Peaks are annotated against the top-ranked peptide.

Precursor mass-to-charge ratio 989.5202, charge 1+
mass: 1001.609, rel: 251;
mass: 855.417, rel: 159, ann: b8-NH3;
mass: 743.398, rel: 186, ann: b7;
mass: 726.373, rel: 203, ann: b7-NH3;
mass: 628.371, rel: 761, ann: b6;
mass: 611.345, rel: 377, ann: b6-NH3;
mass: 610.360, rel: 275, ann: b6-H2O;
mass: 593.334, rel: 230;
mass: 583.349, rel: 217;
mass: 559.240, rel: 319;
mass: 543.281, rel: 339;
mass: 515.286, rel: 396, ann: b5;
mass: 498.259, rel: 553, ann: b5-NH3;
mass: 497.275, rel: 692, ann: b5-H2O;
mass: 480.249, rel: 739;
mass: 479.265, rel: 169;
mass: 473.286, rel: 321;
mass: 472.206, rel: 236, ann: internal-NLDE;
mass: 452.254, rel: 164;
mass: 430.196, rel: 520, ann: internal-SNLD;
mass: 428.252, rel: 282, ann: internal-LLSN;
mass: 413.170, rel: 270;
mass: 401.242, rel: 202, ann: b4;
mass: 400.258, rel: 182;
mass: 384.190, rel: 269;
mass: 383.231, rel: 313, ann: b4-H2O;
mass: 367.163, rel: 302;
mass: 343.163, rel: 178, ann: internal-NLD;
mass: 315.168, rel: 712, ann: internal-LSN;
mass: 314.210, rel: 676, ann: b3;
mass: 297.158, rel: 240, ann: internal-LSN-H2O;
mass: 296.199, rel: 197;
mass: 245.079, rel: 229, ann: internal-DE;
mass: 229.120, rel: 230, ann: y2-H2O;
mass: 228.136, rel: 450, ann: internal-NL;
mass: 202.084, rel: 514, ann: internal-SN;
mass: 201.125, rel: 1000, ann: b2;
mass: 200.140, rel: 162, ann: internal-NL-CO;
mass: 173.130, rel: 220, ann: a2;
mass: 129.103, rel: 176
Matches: {"SLLSNLDEV": 0.50, "SIISNLDEV": 0.50}
The sequence fits with Ile and with Leu.
Observed mass: 988.513 Da

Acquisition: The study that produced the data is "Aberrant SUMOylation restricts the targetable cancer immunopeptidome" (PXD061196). Organism of origin: Homo sapiens. The study asks how aberrant SUMOylation shapes the HLA class-I immunopeptidome of lymphoma and other cancer cells. A panel of lymphoma cell lines was profiled by HLA-I ligandomics, and selected lines were treated with the SUMOylation inhibitor subasumstat (TAK-981), IFN-gamma or both. This deposit holds a single HLA class-I ligand run from one untreated panel cell line. Recorded for this sample: strain: Karpas-1106P; material: cells (cell line); health: primary mediastinal large B-cell lymphoma; extract: HLA class-I bound peptides (W6/32 immunopurification). A protease was not used on the sample before the peptides were measured. MS/MS on Q Exactive, fragmentation by HCD.